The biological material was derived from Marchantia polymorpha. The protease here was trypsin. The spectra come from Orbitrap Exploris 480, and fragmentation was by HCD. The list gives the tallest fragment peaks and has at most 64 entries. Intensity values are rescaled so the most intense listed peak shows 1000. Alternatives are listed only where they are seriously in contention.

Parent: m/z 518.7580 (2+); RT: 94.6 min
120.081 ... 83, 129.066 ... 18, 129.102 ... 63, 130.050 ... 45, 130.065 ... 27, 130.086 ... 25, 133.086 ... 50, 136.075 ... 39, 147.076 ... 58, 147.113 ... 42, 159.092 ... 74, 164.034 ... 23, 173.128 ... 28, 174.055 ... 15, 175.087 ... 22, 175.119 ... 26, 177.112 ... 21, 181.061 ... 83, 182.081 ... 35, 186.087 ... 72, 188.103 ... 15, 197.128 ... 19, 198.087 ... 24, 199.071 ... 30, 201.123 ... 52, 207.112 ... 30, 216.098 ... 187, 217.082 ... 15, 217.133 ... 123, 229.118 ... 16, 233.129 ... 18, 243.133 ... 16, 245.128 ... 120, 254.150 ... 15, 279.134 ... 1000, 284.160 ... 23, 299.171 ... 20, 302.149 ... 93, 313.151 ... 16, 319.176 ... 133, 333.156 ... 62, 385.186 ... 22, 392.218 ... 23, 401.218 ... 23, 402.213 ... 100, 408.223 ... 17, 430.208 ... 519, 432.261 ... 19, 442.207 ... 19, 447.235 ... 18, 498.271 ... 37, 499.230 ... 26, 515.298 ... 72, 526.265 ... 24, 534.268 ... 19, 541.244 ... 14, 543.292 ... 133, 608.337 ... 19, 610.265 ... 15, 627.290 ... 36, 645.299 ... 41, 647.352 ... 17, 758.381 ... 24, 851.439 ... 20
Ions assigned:
- 182.081: y1 +Y
- 279.134: y2 +P
- 392.218: y3 +I
- 216.098: b2 +SQ
- 313.151: b3 +P
- 645.299: b6 +FGQ
- 758.381: b7 +I
- 198.087: b2-H2O
- 199.071: b2-NH3
- 442.207: b4-H2O
- 499.230: b5-H2O
- 627.290: b6-H2O
- 188.103: a2
- 299.171: internal-GQI
- 302.149: internal-PFG
- 333.156: internal-FGQ
- 430.208: internal-QPFG
- 543.292: internal-PFGQI
- 120.081: Imm-F
- 136.075: Imm-Y
Call: SQPFGQIPY 98%
PTMs: none; Elemental formula: C49H69N11O14; Precursor error: -1.1 ppm; Matched intensity: 59%; Cleavages seen: 5 of 8; Organism: Marchantia polymorpha; Cleavage: one end was not made by the enzyme; Order taken from the database: S1-Q2, F4-Q6